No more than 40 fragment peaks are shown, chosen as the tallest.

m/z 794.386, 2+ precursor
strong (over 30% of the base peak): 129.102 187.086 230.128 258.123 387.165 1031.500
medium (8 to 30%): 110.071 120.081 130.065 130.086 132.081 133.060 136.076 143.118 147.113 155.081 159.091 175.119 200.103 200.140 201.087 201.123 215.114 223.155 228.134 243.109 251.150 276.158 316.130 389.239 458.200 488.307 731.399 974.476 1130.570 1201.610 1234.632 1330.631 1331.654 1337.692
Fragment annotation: 258.123 b2 | 129.102 y1-18 | 230.128 a2 | 1031.500 y9 | 387.165 b3 | 147.113 y1 | 159.091 immonium W | 389.239 y3 | 458.200 b4 | 1130.570 y10 | 488.307 y4 | 130.086 y1-17 | 1201.610 y11 | 228.134 int AVG | 201.087 int EA | 731.399 y6 | 974.476 y8 | 316.130 int WE | 276.158 y2
What it could be: {"AWEAVGNENEVLEK": "firm"}
Formula: C69H106N18O25
Explained intensity: 60%
Bond coverage: 10 of 13
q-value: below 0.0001
Taxon: Phaeodactylum tricornutum
Observed mass: 1586.757 Da

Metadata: The sample analysed here came from Phaeodactylum tricornutum. Sample details: material: cells. The proteins underwent trypsin digestion. MS/MS acquired on Q Exactive Plus.